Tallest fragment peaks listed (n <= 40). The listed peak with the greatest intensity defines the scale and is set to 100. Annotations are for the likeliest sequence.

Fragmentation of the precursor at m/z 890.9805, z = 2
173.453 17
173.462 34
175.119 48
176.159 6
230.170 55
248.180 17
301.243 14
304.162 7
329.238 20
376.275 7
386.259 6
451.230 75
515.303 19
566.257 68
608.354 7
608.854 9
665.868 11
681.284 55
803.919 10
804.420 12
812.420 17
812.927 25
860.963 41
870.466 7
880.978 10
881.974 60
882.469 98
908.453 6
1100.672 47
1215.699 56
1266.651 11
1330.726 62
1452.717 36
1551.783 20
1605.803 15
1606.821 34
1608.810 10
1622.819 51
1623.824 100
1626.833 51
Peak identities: {"175.12": "y1", "230.17": "whole tag", "301.24": "a1", "304.16": "y2", "329.24": "b1", "386.26": "b2", "451.23": "y3", "515.30": "b3", "566.26": "y4", "608.35": "b7²⁺", "608.85": "b7²⁺ iso1", "665.87": "b8²⁺", "681.28": "y5", "803.92": "b10²⁺", "804.42": "b10²⁺ iso1", "881.97": "parent-H2O²⁺", "882.47": "parent-NH3²⁺", "1100.67": "b6", "1215.70": "b7", "1266.65": "y8", "1330.73": "b8", "1452.72": "y10"}
Rank 1: [+229.1629]-VGELK[+229.1629]DDDFER - 99%
Formula: C72[13C]8H127N17[15N]2O26
Precursor mass error: +3.1 ppm
Cleavages seen: 8 of 10
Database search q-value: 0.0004
Source protein: Dual specificity mitogen-activated protein kinase kinase 2 (MAP2K2, P36507)
Species: Homo sapiens
Order not fixed by the main ion series: L4-D6

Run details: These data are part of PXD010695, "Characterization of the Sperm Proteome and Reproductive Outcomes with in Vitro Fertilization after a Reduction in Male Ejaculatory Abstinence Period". Sample organism: Homo sapiens. The protease used was trypsin. The mass spectrometer used was Orbitrap Fusion, with HCD as the fragmentation method.